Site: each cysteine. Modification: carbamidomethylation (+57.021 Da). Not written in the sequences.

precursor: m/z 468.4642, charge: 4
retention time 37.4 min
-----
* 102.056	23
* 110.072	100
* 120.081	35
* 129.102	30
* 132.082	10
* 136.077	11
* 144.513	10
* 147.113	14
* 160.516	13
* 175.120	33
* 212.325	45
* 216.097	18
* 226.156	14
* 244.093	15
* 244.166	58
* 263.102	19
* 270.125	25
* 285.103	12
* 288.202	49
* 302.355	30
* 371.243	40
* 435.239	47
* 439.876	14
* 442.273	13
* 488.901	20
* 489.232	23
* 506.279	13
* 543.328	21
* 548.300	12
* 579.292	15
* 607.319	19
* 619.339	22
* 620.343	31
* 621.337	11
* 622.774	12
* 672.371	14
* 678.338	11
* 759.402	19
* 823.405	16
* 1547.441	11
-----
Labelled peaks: 175.120 y1 +R, 288.202 y2 +L, 435.239 y3 +M(ox), 506.279 y4 +A, 607.319 y5 +T, 823.405 y7 +SE, 622.774 y10(2+) +M(ox)HH, 244.093 b2 +NE, 371.243 y3-CH4SO, 543.328 y5-CH4SO, 672.371 y6-CH4SO, 759.402 y7-CH4SO, 216.097 a2, 102.056 imm(E), 110.072 imm(H), 120.081 imm(F)
Likeliest peptide: NEVFHM(ox)HHSETAM(ox)LR
Confidence in the match: 98%
Next best: none
Calculated mass: 1869.8250 Da | Backbone bonds with an ion: 8 of 14 | Protein match: Glycine dehydrogenase (decarboxylating), mitochondrial (GCV2, P49095) | Order not fixed by the main ion series: N1-E2, V3-H5, M6-H8, S9-E10

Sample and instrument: Biological source: Saccharomyces cerevisiae. Sample conditions: material: isolated mitochondria; extract: digitonin-solubilised protein complexes, blue native gel slice; fraction: gel slice 113. Proteolysis was carried out with trypsin. Run on Orbitrap Exploris 480.